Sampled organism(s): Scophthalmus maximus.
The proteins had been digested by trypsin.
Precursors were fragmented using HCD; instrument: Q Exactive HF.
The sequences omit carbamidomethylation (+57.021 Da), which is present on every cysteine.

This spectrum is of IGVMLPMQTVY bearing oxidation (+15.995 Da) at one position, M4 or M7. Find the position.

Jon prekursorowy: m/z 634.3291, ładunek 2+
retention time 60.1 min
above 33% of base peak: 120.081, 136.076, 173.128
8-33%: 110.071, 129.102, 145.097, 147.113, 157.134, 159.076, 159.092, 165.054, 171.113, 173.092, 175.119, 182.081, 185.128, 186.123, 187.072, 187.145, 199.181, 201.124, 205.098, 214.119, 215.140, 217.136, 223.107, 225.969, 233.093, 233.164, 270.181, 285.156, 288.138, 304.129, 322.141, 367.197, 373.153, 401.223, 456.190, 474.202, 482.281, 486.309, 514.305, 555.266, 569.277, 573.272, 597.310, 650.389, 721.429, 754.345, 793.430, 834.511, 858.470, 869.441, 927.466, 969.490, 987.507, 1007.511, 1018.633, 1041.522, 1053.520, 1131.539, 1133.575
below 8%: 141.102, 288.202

A fit to b4 at 401.223, b5 at 514.305 and y6 at 754.345 is obtained with M7 and not with M4. With the modification at M7, the peptide reads IGVMLPM[+15.9949]QTVY.

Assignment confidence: high, 95%
Peak identities:
m/z 136.076: Imm-Y
m/z 171.113: b2
m/z 182.081: y1
m/z 270.181: b3
m/z 401.223: b4
m/z 486.309: a5
m/z 514.305: b5
m/z 754.345: y6
m/z 969.490: b9-18
m/z 987.507: b9